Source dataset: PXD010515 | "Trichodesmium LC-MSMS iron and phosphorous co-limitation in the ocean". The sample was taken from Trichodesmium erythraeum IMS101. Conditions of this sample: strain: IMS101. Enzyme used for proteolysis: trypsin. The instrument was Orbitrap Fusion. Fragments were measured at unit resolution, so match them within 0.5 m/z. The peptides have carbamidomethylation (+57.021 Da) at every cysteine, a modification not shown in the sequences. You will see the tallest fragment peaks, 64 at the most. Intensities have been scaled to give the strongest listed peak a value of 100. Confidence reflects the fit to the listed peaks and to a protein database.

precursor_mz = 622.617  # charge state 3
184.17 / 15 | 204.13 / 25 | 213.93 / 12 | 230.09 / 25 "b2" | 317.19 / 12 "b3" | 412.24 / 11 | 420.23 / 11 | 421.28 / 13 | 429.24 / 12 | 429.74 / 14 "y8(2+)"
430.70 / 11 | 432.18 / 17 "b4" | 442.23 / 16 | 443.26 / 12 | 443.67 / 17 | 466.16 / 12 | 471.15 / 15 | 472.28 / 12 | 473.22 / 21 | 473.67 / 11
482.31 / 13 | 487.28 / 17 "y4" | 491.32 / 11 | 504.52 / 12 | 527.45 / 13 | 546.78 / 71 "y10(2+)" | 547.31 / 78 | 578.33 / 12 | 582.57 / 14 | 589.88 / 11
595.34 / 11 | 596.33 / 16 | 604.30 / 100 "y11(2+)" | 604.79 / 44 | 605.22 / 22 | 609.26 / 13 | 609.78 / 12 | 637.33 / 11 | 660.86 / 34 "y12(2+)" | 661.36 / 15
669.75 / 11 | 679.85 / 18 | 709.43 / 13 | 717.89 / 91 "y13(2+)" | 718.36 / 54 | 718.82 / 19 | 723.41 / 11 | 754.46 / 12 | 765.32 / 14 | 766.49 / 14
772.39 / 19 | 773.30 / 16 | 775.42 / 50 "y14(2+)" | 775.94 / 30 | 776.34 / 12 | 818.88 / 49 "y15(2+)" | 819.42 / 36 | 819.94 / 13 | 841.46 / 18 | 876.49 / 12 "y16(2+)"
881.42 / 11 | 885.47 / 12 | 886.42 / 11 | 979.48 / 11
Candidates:
- NDSDNIDFSGTGRPNTR	0.99
Chemical formula: C74H116N26O31
Calculated monoisotopic mass: 1864.8300 Da
Share of listed intensity explained: 36%
Cleavages seen: 9 of 16
Taxon: Trichodesmium erythraeum
Measured neutral mass: 1864.829 Da